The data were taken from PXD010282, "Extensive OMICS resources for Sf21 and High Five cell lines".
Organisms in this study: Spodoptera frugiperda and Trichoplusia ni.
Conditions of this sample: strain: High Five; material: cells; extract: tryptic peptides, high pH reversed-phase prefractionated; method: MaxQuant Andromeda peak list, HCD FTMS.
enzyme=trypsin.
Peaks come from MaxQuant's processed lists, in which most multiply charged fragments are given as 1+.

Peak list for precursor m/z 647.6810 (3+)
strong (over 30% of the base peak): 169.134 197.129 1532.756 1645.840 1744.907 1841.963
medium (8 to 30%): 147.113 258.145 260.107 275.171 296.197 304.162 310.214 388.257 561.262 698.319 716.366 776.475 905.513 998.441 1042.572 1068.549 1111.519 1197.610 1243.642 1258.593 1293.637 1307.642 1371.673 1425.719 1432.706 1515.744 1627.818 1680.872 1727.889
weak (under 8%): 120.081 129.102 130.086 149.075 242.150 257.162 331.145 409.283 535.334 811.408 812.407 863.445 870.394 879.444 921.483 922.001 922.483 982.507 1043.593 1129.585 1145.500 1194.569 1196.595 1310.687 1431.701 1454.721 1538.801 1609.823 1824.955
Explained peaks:
mz,ion
147.113,y1
275.171,y2
388.257,y3
776.475,y7
905.513,y8
1042.572,y9
1243.642,y11
1431.701,y13
716.366,y13²⁺
1532.756,y14
1645.840,y15
1744.907,y16
1841.963,y17
921.483,y17²⁺
197.129,b2
296.197,b3
409.283,b4
1293.637,b13
129.102,y1-H2O
130.086,y1-NH3
257.162,y2-H2O
258.145,y2-NH3
1515.744,y14-NH3
1627.818,y15-H2O
1727.889,y16-NH3
1824.955,y17-NH3
169.134,a2
242.150,int. LQ
310.214,int. PVL
120.081,Imm-F
Top candidate: VPVLTGMNSHEGALFLQK
Match probability: 0.99
Not ruled out: none found
PTMs: none
Chemical formula: C87H141N23O25S
Theoretical neutral mass: 1940.0190 Da
Precursor mass error: +1.1 ppm
Bond coverage: 13 of 17
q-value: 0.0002
Protein's organism: Trichoplusia ni